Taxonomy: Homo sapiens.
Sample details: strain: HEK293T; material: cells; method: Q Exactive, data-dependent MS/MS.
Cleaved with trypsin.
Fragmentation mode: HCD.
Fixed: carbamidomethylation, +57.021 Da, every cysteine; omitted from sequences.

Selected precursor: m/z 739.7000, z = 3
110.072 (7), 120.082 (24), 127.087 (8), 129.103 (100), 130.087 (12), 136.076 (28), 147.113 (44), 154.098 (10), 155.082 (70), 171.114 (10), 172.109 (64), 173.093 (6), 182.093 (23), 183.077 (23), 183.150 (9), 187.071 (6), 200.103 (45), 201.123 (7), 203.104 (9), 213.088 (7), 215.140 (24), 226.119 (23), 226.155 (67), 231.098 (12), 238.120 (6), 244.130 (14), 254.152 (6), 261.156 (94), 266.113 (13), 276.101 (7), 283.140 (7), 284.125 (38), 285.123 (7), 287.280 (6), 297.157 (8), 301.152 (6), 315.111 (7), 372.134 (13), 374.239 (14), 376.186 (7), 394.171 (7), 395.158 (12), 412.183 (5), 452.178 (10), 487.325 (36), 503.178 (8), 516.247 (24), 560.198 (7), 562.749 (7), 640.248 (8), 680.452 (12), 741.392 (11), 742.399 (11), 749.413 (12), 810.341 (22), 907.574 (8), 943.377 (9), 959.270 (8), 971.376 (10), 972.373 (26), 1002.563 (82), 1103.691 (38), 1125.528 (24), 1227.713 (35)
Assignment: QATEGPCNMPKPGVFDLINK picked at isotope +1 - 85%; or anything else - 15%
Modifications: only the fixed ones; Chemical formula: C96H154N26O30S2; Organism: Homo sapiens; Residues whose order the peaks leave open: Q1-A2, E4-M9, P10-K11, P12-V14, F15-D16
Marked peaks: 120.082: immonium F, 127.087: GP-CO internal, 129.103: y(1)-H2O, 130.087: y(1)-NH3, 147.113: y(1), 155.082: GP internal, 172.109: a(2), 173.093: AT internal, 182.093: b(2)-H2O, 183.077: b(2)-NH3, 187.071: EG internal, 200.103: b(2), 203.104: TE-CO internal, 213.088: TE-H2O internal, 226.155: PK internal, 231.098: TE internal, 244.130: y(2)-NH3, 254.152: PGV internal, 261.156: y(2), 283.140: b(3)-H2O, 284.125: b(3)-NH3, 301.152: b(3), 315.111: GPC internal, 372.134: PCN internal, 374.239: y(3), 376.186: FDL internal, 412.183: b(4)-H2O, 487.325: y(4), 503.178: PCNM internal, 516.247: PGVFD internal, 749.413: y(6), 971.376: b(9)-H2O, 972.373: b(9)-H2O+i, 1002.563: y(9), 1227.713: y(11)